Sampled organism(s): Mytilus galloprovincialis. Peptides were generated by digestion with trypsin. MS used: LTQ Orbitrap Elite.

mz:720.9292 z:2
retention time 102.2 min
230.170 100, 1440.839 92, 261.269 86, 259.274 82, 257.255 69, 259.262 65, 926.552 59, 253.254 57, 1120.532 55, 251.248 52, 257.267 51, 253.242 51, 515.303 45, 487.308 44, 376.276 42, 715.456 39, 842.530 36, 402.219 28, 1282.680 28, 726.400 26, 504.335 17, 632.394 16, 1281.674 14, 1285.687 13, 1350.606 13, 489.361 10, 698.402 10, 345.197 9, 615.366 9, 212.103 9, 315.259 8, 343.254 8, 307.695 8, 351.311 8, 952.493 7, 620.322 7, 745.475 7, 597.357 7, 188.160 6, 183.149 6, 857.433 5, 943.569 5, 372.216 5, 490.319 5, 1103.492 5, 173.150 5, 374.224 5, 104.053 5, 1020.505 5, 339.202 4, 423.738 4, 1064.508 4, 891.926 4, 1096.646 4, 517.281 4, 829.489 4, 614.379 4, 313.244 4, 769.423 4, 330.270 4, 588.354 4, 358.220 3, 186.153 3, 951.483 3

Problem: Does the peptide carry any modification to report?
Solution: Reportable modification: yes; a TMT 6/10/11-plex tag on the N-terminus and a TMT 6/10/11-plex tag on K9.

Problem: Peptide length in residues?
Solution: It contains 9 residues.

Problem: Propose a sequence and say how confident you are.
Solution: (tmt)-DGIPNPEIK(tmt)
Chance of being right: 99%

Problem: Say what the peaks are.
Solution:
376.276,y1
489.361,y2
715.456,y4
926.552,y6
345.197,b1
402.219,b2
515.303,b3
726.400,b5
952.493,b7
374.224,a2
487.308,a3
698.402,a5
1440.839,precursor
230.170,whole tag
Likely also present: (tmt)-IRDEMMDTETEK(tmt)TPLQQK(tmt), charge 4, m/z 720.89; its peaks: y2 504.335, b3 614.379, y3 632.394, y4 745.475, y5 842.530, b7 1120.532